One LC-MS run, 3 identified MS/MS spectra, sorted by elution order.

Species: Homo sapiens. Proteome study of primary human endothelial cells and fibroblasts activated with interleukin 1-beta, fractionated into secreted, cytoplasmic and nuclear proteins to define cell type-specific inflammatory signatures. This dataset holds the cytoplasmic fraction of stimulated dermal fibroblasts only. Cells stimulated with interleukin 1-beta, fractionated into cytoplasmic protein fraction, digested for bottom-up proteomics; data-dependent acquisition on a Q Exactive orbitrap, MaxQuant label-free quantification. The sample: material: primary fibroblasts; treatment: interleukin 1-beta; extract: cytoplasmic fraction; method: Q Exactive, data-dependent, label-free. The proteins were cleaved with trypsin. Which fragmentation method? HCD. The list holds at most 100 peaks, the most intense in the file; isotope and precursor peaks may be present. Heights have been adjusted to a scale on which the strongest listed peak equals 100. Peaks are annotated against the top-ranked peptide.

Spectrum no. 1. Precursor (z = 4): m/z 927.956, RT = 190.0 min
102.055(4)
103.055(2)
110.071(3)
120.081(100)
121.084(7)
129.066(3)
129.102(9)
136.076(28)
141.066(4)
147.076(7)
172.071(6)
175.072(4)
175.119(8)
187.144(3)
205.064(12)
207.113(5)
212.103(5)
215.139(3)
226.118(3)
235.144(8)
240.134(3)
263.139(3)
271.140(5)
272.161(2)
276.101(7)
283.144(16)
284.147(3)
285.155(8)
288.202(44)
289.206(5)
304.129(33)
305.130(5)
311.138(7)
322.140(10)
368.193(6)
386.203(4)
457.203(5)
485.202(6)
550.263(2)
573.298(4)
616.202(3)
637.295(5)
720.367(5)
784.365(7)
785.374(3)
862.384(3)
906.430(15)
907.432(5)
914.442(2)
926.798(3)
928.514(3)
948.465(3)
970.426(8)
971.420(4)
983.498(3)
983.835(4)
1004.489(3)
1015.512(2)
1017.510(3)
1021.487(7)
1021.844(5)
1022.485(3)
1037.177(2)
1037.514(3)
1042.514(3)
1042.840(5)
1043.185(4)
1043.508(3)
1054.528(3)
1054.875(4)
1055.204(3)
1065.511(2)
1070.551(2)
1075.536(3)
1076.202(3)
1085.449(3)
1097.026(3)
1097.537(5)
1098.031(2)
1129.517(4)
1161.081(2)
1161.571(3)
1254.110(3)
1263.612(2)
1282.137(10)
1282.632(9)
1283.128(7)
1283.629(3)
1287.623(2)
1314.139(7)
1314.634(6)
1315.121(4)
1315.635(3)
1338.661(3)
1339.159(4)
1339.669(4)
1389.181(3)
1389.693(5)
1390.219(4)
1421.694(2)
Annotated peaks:
175.119: y1
288.202: y2
550.263: y4
637.295: y5
784.365: y6
457.203: y7++
970.426: y8
1085.449: y9
1314.139: y23++
1004.489: y27+++
1042.514: y28+++
1075.536: y29+++
175.072: b2
322.140: b3
485.202: b4
386.203: y3-NH3
573.298: y5-CH4SO
720.367: y6-CH4SO
906.430: y8-CH4SO
1282.137: y23-CH4SO++
304.129: b3-H2O
1065.511: b10-NH3
147.076: a2
172.071: int(NG)
187.144: int(LT-CO)
215.139: int(LT)
235.144: int(YV-CO)
263.139: int(YV)
271.140: int(VNG)
272.161: int(GLT)
283.144: int(FY-CO)
285.155: int(NGL)
311.138: int(FY)
102.055: E immonium
120.081: F immonium
136.076: Y immonium
121.084: F immonium M+1
284.147: int(FY-CO) M+1
289.206: y2 M+1
305.130: b3-H2O M+1
785.374: y6 M+1
907.432: y8-CH4SO M+1
1042.840: y28+++ M+1
1282.632: y23-CH4SO++ M+1
1283.128: y23-CH4SO++ M+2
1283.629: y23-CH4SO++ M+3
1314.634: y23++ M+1
Ranking:
* SSFYVNGLTLGGQKC(+57.02)SVIRDSLLQDGEFSM(+15.99)DLR (confidence 99%)
From protein: Profilin-1 (PFN1, P07737)

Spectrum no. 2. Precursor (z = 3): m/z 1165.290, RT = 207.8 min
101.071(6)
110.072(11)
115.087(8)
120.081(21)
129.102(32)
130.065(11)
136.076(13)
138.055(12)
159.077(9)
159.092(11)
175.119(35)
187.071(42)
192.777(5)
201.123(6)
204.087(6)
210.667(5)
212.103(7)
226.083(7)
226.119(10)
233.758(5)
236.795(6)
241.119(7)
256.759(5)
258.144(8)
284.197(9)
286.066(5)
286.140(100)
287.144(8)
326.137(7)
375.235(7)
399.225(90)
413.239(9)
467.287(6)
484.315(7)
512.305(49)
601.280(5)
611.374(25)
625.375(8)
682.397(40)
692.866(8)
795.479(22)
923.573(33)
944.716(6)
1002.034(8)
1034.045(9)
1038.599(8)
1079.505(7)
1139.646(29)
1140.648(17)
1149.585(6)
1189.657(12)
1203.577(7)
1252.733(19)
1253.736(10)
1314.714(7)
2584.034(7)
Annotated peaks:
175.119: y1
375.235: y3
625.375: y5
682.397: y6
795.479: y7
923.573: y8
1038.599: y9
1139.646: y10
1252.733: y11
1034.045: y19++
187.071: b2
286.140: b3
399.225: b4
512.305: b5
611.374: b6
1314.714: b12
1002.034: y19-CH4SO++
159.077: a2
258.144: a3
484.315: a5
201.123: int(SL)
212.103: int(PN)
284.197: int(AVL)
101.071: Q immonium
110.072: H immonium
120.081: F immonium
287.144: b3 M+1
1140.648: y10 M+1
1253.736: y11 M+1
Ranking:
* DAVLLVFANKQDLPNAM(+15.99)NAAEITDKLGLHSLR (confidence 99%)

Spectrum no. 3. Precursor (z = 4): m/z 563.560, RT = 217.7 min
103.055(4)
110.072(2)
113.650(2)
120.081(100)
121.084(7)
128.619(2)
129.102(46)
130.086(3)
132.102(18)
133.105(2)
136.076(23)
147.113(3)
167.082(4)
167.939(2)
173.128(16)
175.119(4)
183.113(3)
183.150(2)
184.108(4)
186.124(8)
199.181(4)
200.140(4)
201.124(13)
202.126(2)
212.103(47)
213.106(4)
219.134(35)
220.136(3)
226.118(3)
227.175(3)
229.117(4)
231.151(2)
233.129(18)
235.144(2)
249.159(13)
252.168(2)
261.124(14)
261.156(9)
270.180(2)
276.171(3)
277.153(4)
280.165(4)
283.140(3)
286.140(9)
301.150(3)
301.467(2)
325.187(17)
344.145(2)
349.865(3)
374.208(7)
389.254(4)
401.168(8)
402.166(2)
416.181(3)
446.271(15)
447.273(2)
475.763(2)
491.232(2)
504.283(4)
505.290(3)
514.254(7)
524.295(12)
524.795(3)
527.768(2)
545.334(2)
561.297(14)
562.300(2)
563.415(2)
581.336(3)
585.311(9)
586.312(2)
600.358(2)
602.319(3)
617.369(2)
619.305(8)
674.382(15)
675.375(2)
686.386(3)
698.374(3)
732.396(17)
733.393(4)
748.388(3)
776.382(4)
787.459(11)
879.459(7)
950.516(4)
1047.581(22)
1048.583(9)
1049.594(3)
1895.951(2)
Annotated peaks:
147.113: y1
261.156: y2
446.271: y4
561.297: y5
674.382: y6
787.459: y7
475.763: y8++
1047.581: y9
524.295: y9++
349.865: y9+++
686.386: y12++
276.171: b2
389.254: b3
504.283: b4
617.369: b5
732.396: b6
879.459: b7
602.319: b10++
129.102: y1-H2O
130.086: y1-NH3
186.124: b3-H2O++
184.108: int(PN-CO)
199.181: int(LL-CO)
201.124: int(LD-CO)
212.103: int(PN)
227.175: int(LL)
229.117: int(LD)
233.129: int(PY-CO)
249.159: int(YL-CO)
261.124: int(PY)
277.153: int(YL)
286.140: int(LDG)
301.150: int(DGK)
325.187: int(PNL)
344.145: int(DLD)
374.208: int(LPY)
120.081: F immonium
136.076: Y immonium
121.084: F immonium M+1
202.126: int(LD-CO) M+1
213.106: int(PN) M+1
447.273: y4 M+1
505.290: b4 M+1
524.795: y9++ M+1
562.300: y5 M+1
733.393: b6 M+1
1048.583: y9 M+1
1049.594: y9 M+2
Ranking:
* FKLDLDFPNLPYLLDGKNK picked at isotope +1 (confidence 90%)
From protein: Glutathione S-transferase Mu 3 (GSTM3, P21266)